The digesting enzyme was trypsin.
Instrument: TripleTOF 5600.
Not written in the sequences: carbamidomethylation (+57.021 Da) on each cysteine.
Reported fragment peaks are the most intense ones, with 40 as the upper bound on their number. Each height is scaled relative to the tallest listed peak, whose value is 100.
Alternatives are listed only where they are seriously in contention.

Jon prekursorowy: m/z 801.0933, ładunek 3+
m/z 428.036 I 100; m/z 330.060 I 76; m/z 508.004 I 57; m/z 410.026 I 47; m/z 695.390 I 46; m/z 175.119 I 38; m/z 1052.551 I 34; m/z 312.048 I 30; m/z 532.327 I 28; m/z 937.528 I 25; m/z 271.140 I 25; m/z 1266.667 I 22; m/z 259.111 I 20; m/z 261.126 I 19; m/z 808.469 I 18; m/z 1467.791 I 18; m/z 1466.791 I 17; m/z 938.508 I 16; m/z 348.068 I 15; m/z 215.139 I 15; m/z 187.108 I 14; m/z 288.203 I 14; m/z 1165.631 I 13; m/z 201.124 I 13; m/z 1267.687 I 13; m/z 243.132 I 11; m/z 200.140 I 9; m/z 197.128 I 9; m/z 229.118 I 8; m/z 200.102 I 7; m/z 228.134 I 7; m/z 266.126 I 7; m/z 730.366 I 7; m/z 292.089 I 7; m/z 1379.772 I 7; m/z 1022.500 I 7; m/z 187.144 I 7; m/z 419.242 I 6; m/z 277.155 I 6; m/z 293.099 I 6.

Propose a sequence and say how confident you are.
AAQVTQAHQSLTLDELYLMIR
Confidence: 99%

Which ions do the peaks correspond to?
  175.12 y1
  288.20 y2
  419.24 y3
  532.33 y4
  695.39 y5
  808.47 y6
  937.53 y7
  1052.55 y8
  1165.63 y9
  1266.67 y10
  1379.77 y11
  1466.79 y12
  271.14 b3
  1022.50 b10
  1467.79 y12 iso1

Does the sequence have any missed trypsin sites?
None.